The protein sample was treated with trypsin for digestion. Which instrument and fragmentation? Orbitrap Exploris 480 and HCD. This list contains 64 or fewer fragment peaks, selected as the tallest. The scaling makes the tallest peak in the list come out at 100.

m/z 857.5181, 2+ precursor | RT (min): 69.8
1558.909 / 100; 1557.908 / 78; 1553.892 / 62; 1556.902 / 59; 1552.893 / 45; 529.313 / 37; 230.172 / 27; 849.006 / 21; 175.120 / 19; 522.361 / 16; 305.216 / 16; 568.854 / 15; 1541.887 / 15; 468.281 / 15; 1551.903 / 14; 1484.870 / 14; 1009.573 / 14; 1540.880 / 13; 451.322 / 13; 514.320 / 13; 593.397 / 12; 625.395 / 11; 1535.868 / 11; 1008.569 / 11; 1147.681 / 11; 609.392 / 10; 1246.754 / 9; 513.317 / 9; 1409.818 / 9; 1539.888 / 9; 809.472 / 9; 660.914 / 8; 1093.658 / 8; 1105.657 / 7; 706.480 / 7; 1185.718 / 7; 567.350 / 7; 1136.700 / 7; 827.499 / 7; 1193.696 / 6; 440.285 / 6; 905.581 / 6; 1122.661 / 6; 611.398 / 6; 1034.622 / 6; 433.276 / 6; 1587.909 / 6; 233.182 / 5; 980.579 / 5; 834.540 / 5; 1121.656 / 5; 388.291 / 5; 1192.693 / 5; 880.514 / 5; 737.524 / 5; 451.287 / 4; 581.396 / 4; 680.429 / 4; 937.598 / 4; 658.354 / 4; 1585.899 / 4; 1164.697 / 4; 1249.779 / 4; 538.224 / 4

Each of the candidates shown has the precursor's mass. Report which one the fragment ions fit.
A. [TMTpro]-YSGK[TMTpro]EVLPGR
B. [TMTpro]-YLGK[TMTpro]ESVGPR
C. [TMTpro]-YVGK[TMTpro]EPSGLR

Candidate C, [TMTpro]-YVGK[TMTpro]EPSGLR. Count of matched b and y ions: 4 for A, 4 for B and 8 for C.

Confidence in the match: high, 99%
Matched peaks:
m/z 175.12: y1
m/z 305.22: intact tag
m/z 440.29: a1
m/z 468.28: b1
m/z 529.31: y5
m/z 567.35: b2
m/z 658.35: y6
m/z 849.01: parent-NH3(2+)
m/z 1147.68: y8
m/z 1185.72: b5
m/z 1246.75: y9